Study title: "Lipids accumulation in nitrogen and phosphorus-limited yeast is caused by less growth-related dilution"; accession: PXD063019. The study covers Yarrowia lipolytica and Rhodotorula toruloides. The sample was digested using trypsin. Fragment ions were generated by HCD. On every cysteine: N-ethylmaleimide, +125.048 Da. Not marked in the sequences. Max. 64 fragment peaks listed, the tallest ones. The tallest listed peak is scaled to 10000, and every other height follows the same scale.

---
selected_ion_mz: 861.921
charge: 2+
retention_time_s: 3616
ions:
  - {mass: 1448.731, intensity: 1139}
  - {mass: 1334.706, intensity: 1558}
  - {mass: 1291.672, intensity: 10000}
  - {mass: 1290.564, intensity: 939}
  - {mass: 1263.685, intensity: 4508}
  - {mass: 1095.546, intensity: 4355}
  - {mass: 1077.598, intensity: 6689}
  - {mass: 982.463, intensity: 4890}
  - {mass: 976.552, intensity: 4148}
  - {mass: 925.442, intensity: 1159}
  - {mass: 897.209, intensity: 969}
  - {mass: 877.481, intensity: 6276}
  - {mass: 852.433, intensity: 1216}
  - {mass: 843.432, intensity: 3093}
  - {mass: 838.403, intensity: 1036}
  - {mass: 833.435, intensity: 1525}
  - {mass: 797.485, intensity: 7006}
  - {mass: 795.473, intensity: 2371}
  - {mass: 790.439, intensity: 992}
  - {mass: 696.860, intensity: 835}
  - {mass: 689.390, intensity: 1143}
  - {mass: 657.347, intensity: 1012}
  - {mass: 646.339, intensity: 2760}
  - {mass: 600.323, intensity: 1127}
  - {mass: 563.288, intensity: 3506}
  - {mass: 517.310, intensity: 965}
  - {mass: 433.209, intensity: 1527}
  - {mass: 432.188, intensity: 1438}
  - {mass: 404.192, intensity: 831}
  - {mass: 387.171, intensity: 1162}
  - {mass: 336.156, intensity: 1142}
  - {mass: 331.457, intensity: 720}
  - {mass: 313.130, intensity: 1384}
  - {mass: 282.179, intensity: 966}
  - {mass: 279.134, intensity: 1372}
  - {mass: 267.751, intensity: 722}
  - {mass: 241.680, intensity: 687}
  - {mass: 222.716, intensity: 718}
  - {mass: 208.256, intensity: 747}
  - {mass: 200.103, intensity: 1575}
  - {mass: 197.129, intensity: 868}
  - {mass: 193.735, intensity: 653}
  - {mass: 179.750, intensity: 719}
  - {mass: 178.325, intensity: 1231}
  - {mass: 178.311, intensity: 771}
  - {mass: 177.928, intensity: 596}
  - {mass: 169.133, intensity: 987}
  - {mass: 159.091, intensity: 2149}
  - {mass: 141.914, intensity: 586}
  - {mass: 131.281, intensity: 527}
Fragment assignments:
ion	m/z
y5	563.288
y8 +SST	838.403
y9 +S	925.442
y10 +G	982.463
y11 +L	1095.546
y13 +PV	1291.672
y13 2+	646.339
y14 2+ +T	696.860
y16 2+ +SW	833.435
b4	432.188
b3-H2O	313.130
imm W	159.091
Likeliest peptide: GSWTPVLGSSSTPMSTK 90%
PTMs: none | Share of listed intensity explained: 35% | Bond coverage: 8 of 16 | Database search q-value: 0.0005 | Protein match: BY PROTMAP: gi|647399658|emb|CDR44556.1| RHTO0S09e06194g1_1 [Rhodosporidium toruloides] (FGENESH: predicted gene_11.88, A0A0K3CRA2) | Position in protein: 1059-1075 | Species: Rhodotorula toruloides | Residues whose order the peaks leave open: S2-W3, P5-V6, S10-T12, P13-K17